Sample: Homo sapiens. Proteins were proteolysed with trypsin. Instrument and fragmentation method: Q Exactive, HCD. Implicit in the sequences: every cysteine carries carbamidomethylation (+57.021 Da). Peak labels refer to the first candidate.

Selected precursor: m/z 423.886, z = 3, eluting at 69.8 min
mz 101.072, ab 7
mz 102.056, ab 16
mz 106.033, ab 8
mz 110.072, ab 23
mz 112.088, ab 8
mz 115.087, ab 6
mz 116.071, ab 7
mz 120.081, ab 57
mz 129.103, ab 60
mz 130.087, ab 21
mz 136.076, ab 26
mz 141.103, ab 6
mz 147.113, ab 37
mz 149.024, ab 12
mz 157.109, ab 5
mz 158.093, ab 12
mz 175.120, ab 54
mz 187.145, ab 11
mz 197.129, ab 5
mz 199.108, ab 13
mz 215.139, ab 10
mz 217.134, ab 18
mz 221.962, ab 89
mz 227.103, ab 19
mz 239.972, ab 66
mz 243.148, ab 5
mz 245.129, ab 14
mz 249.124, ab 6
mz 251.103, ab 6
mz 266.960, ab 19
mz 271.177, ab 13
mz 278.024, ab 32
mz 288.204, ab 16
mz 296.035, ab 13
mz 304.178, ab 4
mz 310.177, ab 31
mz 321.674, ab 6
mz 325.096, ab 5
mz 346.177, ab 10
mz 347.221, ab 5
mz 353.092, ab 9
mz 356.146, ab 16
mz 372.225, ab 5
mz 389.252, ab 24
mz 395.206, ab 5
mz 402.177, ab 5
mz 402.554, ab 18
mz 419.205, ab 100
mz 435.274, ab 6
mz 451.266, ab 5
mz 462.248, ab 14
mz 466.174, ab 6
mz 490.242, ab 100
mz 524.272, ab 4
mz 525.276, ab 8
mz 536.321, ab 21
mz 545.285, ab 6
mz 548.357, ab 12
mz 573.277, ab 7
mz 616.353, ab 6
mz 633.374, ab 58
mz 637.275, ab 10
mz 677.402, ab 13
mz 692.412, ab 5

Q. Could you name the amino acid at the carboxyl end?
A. Arginine, i.e. R.

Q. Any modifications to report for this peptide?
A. Yes. On the peptide: oxidation on M5.

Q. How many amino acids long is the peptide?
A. A total of 10 residues.

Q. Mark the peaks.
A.
m/z 175.12: y1
m/z 288.20: y2
m/z 389.25: y3
m/z 536.32: y4
m/z 633.37: y5
m/z 304.18: b2
m/z 419.21: b3
m/z 490.24: b4
m/z 637.28: b5
m/z 157.11: y1-H2O
m/z 158.09: y1-NH3
m/z 271.18: y2-NH3
m/z 372.23: y3-NH3
m/z 616.35: y5-NH3
m/z 402.18: b3-NH3
m/z 573.28: b5-CH4SO
m/z 462.25: a4
m/z 402.55: parent-CH4SO³⁺
m/z 346.18: internal PFT
m/z 112.09: R-NH3 immonium
m/z 120.08: F immonium

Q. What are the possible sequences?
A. RFDAM(+15.99)PFTLR (0.99)